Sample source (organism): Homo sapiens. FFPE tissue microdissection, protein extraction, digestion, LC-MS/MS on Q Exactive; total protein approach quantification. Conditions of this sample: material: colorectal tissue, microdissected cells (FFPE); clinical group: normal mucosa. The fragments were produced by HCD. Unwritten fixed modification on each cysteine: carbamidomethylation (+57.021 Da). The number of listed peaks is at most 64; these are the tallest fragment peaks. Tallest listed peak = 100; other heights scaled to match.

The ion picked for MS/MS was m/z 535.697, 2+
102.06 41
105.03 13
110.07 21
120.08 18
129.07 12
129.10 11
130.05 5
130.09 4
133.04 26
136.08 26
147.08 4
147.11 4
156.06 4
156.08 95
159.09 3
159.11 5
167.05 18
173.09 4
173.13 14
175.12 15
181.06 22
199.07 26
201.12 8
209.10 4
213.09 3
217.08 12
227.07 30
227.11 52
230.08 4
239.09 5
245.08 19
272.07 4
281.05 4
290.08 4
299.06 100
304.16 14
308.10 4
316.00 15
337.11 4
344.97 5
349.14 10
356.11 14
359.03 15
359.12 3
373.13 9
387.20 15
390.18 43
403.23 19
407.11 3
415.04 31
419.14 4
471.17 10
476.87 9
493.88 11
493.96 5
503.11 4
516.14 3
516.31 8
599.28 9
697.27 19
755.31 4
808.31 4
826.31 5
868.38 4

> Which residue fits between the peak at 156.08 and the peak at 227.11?
A difference of 71.03 is observed; it matches alanine (A), residue mass 71.04.

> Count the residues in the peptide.
The peptide is 8 residues long.

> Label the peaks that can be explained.
  156.08 y1 +H
  227.11 y2 +A
  390.18 y3 +Y
  697.27 y5 +CF
  349.14 y5^2
  245.08 b2 +ED
  209.10 y2-18
  808.31 y6-18
  227.07 b2-18
  356.11 b3-18
  516.14 b4-18
  102.06 a1
  217.08 a2
  272.07 int EC-18
  290.08 int EC
  308.10 int CF
  471.17 int CFY
  110.07 H immonium
  120.08 F immonium
  133.04 C(cam) immonium
  136.08 Y immonium

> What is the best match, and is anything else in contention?
EDECFYAH
Confidence: 0.99
Also possible: none

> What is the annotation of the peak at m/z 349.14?
The annotation at m/z 349.14 is y5^2, which stands for the last 5 residues (CFYAH), charge 2+.

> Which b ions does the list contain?
b2.

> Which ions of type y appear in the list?
y1, y2, y3 and y5.

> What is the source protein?
Zinc finger CCCH domain-containing protein 7A (ZC3H7A, Q8IWR0), residues 646 to 653.